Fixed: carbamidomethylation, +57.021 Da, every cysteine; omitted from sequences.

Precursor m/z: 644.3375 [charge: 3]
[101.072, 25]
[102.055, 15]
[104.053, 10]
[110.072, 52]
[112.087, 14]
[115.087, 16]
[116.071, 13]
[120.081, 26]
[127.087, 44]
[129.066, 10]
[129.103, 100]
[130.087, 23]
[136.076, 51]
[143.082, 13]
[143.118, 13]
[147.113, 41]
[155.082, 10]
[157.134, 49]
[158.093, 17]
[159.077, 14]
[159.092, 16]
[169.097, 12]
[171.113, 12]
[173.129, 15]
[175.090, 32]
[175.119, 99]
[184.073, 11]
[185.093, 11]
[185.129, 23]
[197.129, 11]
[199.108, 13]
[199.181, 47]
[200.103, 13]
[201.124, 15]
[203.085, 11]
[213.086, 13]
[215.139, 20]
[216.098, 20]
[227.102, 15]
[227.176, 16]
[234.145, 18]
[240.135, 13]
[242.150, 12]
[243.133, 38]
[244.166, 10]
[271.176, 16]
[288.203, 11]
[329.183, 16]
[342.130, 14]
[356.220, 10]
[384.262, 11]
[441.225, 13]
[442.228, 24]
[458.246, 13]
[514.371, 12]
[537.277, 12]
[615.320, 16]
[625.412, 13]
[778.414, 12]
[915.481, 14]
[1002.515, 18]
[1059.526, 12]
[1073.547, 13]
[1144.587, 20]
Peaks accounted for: 101.07 = immonium Q; 110.07 = immonium H; 112.09 = immonium R-NH3; 136.08 = immonium Y; 158.09 = y1-NH3; 175.12 = y1; 199.18 = a2; 227.18 = b2; 242.15 = internal GIA; 458.25 = y7++; 537.28 = y4; 778.41 = y6; 915.48 = y7; 1002.52 = y8; 1073.55 = y9; 1144.59 = y10
Sequence: ILSSTDGIAASHQLYAQR
Match confidence: highly likely, 90%
PTMs: none
Formula: C83H135N25O28
Theoretical neutral mass: 1929.9908 Da
Precursor error: -0.1 ppm
Bonds covered: 8 of 17
Source protein: MHD domain-containing protein (NCU04427, Q7RZ47)
Protein positions: 87-104
Organism: Neurospora crassa
Observed mass: 1929.991 Da
Residues whose order the peaks leave open: S3-I8, Q13-L14, Y15-Q17

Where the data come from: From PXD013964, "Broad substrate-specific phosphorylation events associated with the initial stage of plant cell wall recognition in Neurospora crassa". In terms of species, the sample is from Neurospora crassa. Conditions of this sample: strain: FGSC 2489; genotype: wild type; medium: Vogel's salts, pre-grown on 2% sucrose; treatment: D-galacturonic acid + L-rhamnose; dose: 1 mM each; time: 2 minute. The sample was digested using trypsin. Mass spectrometer: Q Exactive.